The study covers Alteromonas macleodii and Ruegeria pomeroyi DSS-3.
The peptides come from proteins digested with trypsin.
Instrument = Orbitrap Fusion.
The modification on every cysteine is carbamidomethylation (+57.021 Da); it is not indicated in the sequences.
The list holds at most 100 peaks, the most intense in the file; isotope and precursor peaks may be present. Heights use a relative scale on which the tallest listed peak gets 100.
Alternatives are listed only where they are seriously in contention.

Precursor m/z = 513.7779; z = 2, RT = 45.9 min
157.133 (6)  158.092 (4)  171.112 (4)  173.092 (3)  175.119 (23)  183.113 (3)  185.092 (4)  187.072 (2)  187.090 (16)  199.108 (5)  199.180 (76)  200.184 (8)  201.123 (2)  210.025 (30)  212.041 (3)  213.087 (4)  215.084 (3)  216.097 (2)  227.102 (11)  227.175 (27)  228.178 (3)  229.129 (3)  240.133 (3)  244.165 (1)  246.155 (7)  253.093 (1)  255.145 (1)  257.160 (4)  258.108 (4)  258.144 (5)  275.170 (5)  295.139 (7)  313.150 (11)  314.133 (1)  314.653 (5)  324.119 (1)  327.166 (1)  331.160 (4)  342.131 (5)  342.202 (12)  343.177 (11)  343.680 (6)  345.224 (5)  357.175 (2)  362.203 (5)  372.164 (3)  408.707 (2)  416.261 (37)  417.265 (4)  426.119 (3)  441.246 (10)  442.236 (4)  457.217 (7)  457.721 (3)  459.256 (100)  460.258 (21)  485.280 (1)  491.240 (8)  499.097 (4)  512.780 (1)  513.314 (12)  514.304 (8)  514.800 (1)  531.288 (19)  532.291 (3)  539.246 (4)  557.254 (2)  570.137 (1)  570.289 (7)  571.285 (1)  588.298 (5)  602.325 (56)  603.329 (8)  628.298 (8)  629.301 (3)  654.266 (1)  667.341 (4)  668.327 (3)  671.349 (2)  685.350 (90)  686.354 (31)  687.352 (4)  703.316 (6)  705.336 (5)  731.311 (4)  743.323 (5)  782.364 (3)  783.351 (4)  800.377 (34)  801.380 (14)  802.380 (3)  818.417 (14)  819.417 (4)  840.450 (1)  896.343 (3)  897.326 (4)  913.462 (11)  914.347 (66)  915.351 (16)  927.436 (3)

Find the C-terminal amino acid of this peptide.
Lysine, symbol K.

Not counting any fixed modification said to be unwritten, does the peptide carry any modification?
No, none.

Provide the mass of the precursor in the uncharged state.
1025.541 Da. Working: subtract the proton mass 1.00728 from the m/z, then multiply by 2.

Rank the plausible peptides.
ILDPEPSQK [0.99]

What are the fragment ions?
y2 at 275.17; y3 at 362.20; y4 at 459.26; y5 at 588.30; y6 at 685.35; y6²⁺ at 343.18; y7 at 800.38; y8 at 913.46; b2 at 227.18; b3 at 342.20; y2-H2O at 257.16; y2-NH3 at 258.14; y4-H2O at 441.25; y5-H2O at 570.29; y6-H2O at 667.34; y6-NH3 at 668.33; y7-H2O at 782.36; y7-NH3 at 783.35; a2 at 199.18; PS internal at 185.09; PE-CO internal at 199.11; DP internal at 213.09; SQ internal at 216.10; PE internal at 227.10; PSQ-H2O internal at 295.14; PSQ internal at 313.15; EPS internal at 314.13; DPE-H2O internal at 324.12; DPE internal at 342.13; PEPSQ internal at 539.25; a2 iso1 at 200.18; b2 iso1 at 228.18; y6²⁺ iso1 at 343.68; y4 iso1 at 460.26; y6 iso1 at 686.35; y6 iso2 at 687.35; y7 iso1 at 801.38; y7 iso2 at 802.38

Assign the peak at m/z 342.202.
It is b3 at m/z 342.202: the first 3 residues (ILD), charge 1+.